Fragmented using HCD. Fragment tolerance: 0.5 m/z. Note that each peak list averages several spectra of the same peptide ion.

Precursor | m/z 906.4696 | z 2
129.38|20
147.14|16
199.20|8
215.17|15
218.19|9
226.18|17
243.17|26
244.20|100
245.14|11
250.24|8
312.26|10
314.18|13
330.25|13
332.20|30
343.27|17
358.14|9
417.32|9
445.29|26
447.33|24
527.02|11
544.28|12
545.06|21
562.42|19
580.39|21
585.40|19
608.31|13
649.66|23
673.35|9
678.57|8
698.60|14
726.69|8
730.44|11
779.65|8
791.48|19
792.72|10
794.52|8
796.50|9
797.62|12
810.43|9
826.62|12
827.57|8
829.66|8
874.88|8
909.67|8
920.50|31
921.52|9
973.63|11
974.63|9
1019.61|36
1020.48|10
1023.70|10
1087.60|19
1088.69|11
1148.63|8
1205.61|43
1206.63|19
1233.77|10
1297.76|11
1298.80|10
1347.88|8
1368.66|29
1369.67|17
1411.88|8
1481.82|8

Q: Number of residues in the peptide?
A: A total of 17 residues.

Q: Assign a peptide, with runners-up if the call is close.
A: IESAGGPLNM[+15.9949]QLNQVPK
How sure: 99%

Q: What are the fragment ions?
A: 244.20 y2, 243.17 b2, 649.66 y11²⁺, 585.40 y5, 1087.60 y9, 226.18 y2-H2O, 343.27 y3, 147.14 y1, 215.17 a2, 698.60 y6, 330.25 b3, 826.62 y7, 544.28 y9²⁺, 1297.76 y11, 1088.69 y9 13C, 973.63 y8, 1298.80 y11 13C, 312.26 b3-H2O, 827.57 y7 13C, 1411.88 y13

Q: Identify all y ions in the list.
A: y1, y2, y3, y5, y6, y7, y8, y9, y11 and y13.